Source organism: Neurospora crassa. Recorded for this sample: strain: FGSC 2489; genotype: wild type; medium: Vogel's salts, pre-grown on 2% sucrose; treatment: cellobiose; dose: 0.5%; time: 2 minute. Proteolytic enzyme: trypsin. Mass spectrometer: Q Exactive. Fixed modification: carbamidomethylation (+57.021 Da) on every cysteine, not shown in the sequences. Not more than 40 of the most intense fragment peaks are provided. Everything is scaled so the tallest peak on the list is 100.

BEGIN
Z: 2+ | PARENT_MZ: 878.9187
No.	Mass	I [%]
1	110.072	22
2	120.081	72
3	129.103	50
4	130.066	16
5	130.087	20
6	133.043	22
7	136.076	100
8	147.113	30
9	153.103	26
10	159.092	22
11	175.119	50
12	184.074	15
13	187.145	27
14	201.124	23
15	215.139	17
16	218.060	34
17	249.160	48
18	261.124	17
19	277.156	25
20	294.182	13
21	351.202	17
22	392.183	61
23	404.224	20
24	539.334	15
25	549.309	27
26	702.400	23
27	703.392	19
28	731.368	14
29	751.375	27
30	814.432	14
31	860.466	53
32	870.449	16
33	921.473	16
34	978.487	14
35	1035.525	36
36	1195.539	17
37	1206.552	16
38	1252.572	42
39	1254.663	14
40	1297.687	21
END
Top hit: YLDIGCGGGIFAESAAR
Match confidence: near certain, 99%
Elemental formula: C76H117N21O25S
Explained intensity: 53%
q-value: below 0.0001
Protein match: Ubiquinone biosynthesis O-methyltransferase, mitochondrial (COQ3, Q7S214)
Residues: 143-159
Measured neutral mass: 1755.823 Da
What each peak is: [(175.119, "y_1"), (404.224, "y_4"), (751.375, "y_7"), (921.473, "y_9"), (978.487, "y_10"), (1035.525, "y_11"), (1195.539, "y_12"), (1252.572, "y_13"), (277.156, "b_2"), (392.183, "b_3"), (1206.552, "b_12-H2O"), (249.160, "a_2"), (218.060, "int. GC"), (120.081, "imm(F)"), (133.043, "imm(C(cam))"), (136.076, "imm(Y)")]